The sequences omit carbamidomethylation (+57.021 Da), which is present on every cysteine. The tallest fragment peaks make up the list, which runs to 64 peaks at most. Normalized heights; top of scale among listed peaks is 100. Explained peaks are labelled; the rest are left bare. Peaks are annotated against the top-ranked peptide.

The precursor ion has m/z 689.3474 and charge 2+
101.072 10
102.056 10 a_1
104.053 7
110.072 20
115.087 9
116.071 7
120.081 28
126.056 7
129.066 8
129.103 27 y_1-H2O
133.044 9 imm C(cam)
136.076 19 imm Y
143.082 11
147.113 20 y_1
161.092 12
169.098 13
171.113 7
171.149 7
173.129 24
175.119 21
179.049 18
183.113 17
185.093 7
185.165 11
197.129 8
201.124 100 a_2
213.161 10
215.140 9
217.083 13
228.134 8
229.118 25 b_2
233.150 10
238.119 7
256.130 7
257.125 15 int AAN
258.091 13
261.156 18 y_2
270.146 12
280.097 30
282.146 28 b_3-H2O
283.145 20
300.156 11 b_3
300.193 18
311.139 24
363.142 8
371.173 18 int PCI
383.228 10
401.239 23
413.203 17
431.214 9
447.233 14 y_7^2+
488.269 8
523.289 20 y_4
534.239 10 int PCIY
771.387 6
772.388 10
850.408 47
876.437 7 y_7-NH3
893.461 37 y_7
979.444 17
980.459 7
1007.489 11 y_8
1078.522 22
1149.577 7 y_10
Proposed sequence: EVAANPCIYVNK (prob. 99%)
Calculated mass: 1376.6758 Da | Bonds covered: 7 of 11 | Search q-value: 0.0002

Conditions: Proteins were cut into peptides with trypsin. Frag. method: HCD.